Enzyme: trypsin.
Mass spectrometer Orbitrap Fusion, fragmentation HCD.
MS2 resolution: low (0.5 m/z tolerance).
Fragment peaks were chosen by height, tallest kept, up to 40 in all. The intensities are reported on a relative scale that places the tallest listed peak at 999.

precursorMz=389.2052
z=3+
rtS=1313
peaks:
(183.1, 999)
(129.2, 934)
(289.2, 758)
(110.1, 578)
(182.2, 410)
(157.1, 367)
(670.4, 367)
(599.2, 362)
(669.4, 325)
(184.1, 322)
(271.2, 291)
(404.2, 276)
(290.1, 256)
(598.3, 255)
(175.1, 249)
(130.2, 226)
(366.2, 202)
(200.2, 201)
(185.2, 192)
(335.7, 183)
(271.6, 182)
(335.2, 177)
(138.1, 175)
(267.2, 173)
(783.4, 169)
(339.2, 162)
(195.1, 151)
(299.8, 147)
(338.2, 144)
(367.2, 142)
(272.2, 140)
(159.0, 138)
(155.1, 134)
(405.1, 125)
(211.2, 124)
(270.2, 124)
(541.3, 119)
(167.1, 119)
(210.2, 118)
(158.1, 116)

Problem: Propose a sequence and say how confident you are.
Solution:
1) QVGVLAGHDNR [99%]

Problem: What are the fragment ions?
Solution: 110.1 = immonium H; 157.1 = y1-H2O; 175.1 = y1; 200.2 = a2 or y5^3+; 210.2 = b2-H2O; 211.2 = b2-NH3; 267.2 = b3-H2O; 271.2 = y2-H2O or y4^2+; 289.2 = y2; 299.8 = y5^2+; 335.7 = y6^2+; 366.2 = b4-H2O; 404.2 = y3; 541.3 = y4; 598.3 = y5; 669.4 = y6

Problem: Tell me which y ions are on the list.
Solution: y1, y2, y3, y4, y5 and y6.

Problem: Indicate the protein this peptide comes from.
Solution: Guanine nucleotide-binding protein subunit beta (AB1Y20_002127, A0AB34J882), residues 300 to 310.

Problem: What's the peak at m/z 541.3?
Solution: m/z 541.3 is identified as y4, representing the last 4 residues (HDNR), charge 1+.

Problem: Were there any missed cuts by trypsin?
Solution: No missed cleavages.